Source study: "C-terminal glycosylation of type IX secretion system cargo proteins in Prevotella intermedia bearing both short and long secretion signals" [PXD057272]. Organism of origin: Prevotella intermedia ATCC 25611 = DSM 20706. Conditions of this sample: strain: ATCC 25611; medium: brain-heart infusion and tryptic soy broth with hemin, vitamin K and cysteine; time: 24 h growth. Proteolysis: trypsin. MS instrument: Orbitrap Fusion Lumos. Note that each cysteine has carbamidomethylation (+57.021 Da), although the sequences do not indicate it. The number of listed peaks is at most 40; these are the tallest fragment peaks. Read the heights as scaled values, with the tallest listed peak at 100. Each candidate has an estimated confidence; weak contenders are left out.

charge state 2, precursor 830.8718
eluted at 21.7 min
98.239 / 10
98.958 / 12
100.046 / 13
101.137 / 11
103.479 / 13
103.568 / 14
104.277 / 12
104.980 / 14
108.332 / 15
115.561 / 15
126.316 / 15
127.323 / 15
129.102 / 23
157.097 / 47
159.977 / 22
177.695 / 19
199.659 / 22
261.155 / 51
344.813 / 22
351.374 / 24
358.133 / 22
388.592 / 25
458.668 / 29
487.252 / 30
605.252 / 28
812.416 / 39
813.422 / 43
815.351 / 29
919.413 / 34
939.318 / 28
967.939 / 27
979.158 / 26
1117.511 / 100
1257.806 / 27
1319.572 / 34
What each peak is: 261.155 = y2, 605.252 = y5, 919.413 = y8, 1117.511 = y10, 1319.572 = y12, 157.097 = b2, 815.351 = y7-NH3, 129.102 = a2, 358.133 = internal-GAND
Best candidate: VGANDSPTSQVDNDNK
Match confidence: probable
Modifications: none
Chemical formula: C65H105N21O30
Calculated mass: 1659.7336 Da
Precursor error: -2.8 ppm
Share of listed intensity explained: 40%
Cleavages seen: 6 of 15
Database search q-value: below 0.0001
Measured neutral mass: 1659.729 Da
Order not fixed by the main ion series: V1-G2, A3-N4, D5-S6, P7-T8, S9-V11, D12-D14, N15-K16